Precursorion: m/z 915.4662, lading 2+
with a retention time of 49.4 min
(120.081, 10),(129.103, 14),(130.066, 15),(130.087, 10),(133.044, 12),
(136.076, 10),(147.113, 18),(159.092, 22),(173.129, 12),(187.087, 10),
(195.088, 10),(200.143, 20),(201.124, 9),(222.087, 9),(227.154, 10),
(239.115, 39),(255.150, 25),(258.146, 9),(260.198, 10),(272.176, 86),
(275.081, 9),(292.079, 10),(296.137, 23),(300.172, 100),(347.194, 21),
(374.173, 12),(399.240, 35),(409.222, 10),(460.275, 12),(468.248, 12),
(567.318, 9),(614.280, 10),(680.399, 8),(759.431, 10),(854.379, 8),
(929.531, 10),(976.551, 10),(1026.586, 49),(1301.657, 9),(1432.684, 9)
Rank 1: WLVMC[Carbamidomethyl]NPGLAEVIAEK [0.99]
Elemental formula: C82H132N20O23S2
Monoisotopic mass: 1828.9216 Da
Error: -2.0 ppm
Cleavages seen: 8 of 15
From protein: Alpha-1,4 glucan phosphorylase (pygma, A0A1S3L2W8)
Taxon: Salmo salar
Peak labels:
129.103  y1-H2O
130.087  y1-NH3
133.044  Imm-C(cam)
147.113  y1
159.092  Imm-W
258.146  y2-H2O
272.176  a2
275.081  int C[Carbamidomethyl]N
292.079  int MC[Carbamidomethyl]
300.172  b2
347.194  y3
399.240  b3
460.275  y4
468.248  int PGLAE
567.318  int PGLAEV
759.431  y7
929.531  y9
1026.586  y10

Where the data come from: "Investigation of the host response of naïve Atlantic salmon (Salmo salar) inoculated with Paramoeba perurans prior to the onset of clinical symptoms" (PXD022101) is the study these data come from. Biological source: Salmo salar. Experimental condition: material: blood serum. Peptides were produced with trypsin as the protease. The measurements used Q Exactive as the mass spectrometer and HCD for fragmentation.